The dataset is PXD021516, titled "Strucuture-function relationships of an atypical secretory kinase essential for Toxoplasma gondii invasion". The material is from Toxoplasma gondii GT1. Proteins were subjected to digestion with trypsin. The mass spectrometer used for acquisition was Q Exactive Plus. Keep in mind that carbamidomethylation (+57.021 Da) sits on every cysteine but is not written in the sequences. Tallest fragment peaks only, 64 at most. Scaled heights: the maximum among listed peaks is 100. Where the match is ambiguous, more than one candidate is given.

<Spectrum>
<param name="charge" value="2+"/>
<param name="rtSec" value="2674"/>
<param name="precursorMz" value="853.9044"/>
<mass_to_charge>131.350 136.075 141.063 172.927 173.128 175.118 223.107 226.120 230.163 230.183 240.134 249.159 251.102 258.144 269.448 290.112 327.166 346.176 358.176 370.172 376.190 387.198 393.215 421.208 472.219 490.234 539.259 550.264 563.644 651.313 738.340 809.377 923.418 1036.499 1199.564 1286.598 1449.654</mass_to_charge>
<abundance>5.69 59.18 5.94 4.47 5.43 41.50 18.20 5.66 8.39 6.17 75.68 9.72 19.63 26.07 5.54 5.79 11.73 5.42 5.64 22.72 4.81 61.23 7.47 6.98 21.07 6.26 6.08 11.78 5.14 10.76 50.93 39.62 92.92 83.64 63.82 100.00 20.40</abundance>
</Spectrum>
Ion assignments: 175.118: y1; 387.198: y3; 550.264: y4; 651.313: y5; 738.340: y6; 809.377: y7; 923.418: y8; 1036.499: y9; 1199.564: y10; 1286.598: y11; 1449.654: y12; 258.144: b3; 421.208: b4; 370.172: y3-NH3; 240.134: b3-H2O; 490.234: b5-H2O; 393.215: a4; 223.107: int YS-CO; 251.102: int YS; 136.075: immonium Y
First choice: GSLYSYLNASTYPDR
Reliability: secure, 99%
Modified residues: none
Molecular formula: C76H111N19O26
Mass error: -0.3 ppm
Bonds covered: 11 of 14
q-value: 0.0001